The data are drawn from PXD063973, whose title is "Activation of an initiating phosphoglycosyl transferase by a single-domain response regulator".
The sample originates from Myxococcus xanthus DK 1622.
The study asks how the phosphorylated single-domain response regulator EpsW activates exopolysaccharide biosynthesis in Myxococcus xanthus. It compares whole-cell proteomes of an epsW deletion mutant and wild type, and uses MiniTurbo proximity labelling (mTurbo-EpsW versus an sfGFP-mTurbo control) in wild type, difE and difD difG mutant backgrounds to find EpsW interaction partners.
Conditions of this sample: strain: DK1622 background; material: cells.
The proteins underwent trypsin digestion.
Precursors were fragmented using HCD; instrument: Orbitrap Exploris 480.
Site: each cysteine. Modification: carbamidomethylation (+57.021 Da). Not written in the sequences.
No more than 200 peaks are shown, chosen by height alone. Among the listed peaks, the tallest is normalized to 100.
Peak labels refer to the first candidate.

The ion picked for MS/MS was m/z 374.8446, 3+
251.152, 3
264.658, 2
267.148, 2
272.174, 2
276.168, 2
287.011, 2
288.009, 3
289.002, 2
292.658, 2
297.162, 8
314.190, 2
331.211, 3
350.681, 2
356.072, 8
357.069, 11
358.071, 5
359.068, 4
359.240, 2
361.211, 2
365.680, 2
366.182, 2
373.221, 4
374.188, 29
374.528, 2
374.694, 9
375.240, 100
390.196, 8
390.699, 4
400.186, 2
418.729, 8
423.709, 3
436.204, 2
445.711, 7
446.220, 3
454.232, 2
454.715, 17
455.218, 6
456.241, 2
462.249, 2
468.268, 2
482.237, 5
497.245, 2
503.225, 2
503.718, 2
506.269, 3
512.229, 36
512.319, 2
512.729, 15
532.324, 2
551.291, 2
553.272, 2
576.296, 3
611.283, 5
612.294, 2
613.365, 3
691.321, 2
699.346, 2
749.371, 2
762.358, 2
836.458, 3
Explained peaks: y4++ at 297.162, y6++ at 390.196, y7++ at 454.715, y8++ at 512.229, y2-NH3 at 314.190, y4-NH3 at 576.296, y5-NH3 at 691.321, y6-NH3 at 762.358, y7-H2O++ at 445.711, y8-H2O++ at 503.225, y8-NH3++ at 503.718, y6++ iso1 at 390.699, y7++ iso1 at 455.218, y8++ iso1 at 512.729
Top hit: VDEADDFRR
Estimated probability: 98%
Other candidates: none found
Mods: none | Elemental formula: C46H71N15O18 | Calculated mass: 1121.5102 Da | Explained intensity: 30% | Backbone bonds with an ion: 4 of 8 | Organism: Myxococcus xanthus